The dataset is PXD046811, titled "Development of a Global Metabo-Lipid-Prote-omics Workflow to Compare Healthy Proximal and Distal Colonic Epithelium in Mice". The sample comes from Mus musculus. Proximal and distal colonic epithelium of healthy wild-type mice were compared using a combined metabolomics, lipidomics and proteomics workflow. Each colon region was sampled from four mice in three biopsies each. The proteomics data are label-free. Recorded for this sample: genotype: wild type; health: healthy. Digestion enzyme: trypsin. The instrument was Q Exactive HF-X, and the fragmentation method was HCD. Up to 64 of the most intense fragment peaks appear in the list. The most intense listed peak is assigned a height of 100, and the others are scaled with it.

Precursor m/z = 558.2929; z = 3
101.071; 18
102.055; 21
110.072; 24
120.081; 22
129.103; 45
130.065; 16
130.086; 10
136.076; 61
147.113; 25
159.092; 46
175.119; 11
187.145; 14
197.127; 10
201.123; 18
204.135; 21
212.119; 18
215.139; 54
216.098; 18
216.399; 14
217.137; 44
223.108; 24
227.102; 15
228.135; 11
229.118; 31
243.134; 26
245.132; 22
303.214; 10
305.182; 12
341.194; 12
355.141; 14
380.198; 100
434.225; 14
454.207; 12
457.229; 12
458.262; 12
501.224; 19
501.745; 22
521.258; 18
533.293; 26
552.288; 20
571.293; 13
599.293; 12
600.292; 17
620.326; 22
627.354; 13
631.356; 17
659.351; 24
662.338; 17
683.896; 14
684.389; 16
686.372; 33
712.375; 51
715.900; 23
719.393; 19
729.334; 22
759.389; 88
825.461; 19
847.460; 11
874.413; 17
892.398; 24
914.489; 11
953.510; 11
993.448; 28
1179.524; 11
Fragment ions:
102.055  E immonium
129.103  y1-H2O
130.086  y1-NH3
147.113  y1
305.182  y3
380.198  y7++
434.225  y4
457.229  int DLVE
458.262  b4
533.293  y5
552.288  precursor-H2O+++
620.326  b11++
662.338  y6
686.372  b6
759.389  y7
874.413  y8
914.489  b8
Rank 1: TKDLVELDPEVEGTK - almost certain
Precursor error: +0.1 ppm
Intensity explained: 33%
Bond coverage: 9 of 14
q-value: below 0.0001
Protein match: Golgi phosphoprotein 3-like (Golph3l, Q8R088)
Position in protein: 254-268
Measured neutral mass: 1671.857 Da
Probable co-eluting peptide: IESYWTYEVC[+57.0215]HGK, 3+, precursor 557.92. Ions: y2 204.135, b2 243.134, y3 341.194, y4 501.224, y5 600.292, y6 729.334, y7 892.398, y8 993.448, y9 1179.524